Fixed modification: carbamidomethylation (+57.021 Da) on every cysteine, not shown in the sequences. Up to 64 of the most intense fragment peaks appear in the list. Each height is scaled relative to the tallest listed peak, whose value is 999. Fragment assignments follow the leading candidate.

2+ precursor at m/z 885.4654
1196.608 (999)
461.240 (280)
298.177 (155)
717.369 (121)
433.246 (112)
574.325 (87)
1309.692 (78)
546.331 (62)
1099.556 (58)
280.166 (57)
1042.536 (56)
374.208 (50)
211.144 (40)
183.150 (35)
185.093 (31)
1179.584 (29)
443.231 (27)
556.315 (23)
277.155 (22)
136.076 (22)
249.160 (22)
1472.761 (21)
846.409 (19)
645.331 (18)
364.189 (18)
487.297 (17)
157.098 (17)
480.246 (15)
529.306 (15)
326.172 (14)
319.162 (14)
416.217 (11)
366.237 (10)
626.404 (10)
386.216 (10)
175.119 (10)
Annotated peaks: y_1 175.119 | y_4 386.216 | y_7 717.369 | y_8 846.409 | y_10 1042.536 | y_11 1099.556 | y_12 1196.608 | y_13 1309.692 | y_14 1472.761 | b_2 185.093 | b_3 298.177 | b_4 461.240 | b_5 574.325 | y_12-NH3 1179.584 | b_3-H2O 280.166 | b_4-H2O 443.231 | b_5-H2O 556.315 | a_2 157.098 | a_4 433.246 | a_5 546.331 | int PI-CO 183.150 | int PI 211.144 | int IY-CO 249.160 | int IY 277.155 | int PVE 326.172 | int PIY 374.208 | int PGPVE 480.246 | imm(Y) 136.076
Shortlist: {"SPIYIPGPVEPSFGPGR": "firm, 99%"}
Backbone bonds with an ion: 10 of 16
Protein: Formamidase (SMACR_03522, A0A8S9A2L7)
Observed mass: 1768.916 Da
Residues whose order the peaks leave open: S1-P2, P8-V9, P11-F13, G14-G16

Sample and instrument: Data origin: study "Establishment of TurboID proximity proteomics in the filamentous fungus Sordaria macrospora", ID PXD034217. The sample was sourced from Sordaria macrospora. Recorded for this sample: material: mycelium; medium: Sordaria Westergaard's medium with 50 nM biotin and 40 mg/L arginine; time: 4 days growth; treatment: biotin boost 10 µM, 30 min; extract: biotin affinity purification (Strep-Tactin). The proteins underwent trypsin digestion. Instrument for these spectra: Q Exactive HF. Fragment peaks have been charge-reduced to 1+ wherever their charge could be determined.